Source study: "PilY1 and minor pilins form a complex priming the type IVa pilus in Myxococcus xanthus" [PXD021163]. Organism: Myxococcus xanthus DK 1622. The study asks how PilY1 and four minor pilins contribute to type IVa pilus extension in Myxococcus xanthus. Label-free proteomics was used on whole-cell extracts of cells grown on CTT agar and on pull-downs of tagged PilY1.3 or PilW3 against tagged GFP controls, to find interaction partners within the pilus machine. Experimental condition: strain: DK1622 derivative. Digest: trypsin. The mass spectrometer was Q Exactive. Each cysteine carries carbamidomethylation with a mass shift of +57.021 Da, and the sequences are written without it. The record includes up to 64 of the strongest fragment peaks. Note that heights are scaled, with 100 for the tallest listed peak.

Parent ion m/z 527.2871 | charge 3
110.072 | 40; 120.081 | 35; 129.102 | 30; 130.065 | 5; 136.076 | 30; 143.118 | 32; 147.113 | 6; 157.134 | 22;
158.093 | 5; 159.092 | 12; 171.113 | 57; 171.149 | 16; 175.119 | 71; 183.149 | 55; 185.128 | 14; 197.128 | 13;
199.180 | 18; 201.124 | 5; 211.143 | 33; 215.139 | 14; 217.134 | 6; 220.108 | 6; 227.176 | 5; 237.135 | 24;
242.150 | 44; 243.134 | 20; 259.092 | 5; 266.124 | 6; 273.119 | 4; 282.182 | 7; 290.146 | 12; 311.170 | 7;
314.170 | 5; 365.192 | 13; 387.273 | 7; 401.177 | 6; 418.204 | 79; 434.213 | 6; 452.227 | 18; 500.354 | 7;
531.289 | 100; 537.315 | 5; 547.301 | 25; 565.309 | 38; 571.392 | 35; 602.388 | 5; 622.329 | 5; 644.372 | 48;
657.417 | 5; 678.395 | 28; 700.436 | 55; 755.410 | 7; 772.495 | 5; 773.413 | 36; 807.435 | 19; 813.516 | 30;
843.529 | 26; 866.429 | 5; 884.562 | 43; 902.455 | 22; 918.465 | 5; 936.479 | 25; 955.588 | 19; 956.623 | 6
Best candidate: VHQSLLEELIQDR [firm, 99%]
Calculated mass: 1578.8366 Da; Explained intensity: 54%; Cleavages seen: 11 of 12; Source protein: Oxidoreductase, NAD-dependent (MXAN_6016, Q1CZM2); Species: Myxococcus xanthus; Neutral mass: 1578.839 Da; Order not fixed by the main ion series: V1-H2
Annotation:
175.119,y1
290.146,y2
418.204,y3
531.289,y4
644.372,y5
773.413,y6
902.455,y7
237.135,b2
365.192,b3
452.227,b4
565.309,b5
678.395,b6
807.435,b7
936.479,b8
158.093,y1-NH3
273.119,y2-NH3
401.177,y3-NH3
755.410,y6-H2O
434.213,b4-H2O
547.301,b5-H2O
918.465,b8-H2O
537.315,a5
199.180,internal-LL-CO
201.124,internal-SL
215.139,internal-LE-CO
227.176,internal-LL
242.150,internal-IQ
243.134,internal-LE
259.092,internal-EE
266.124,internal-HQ
110.072,imm(H)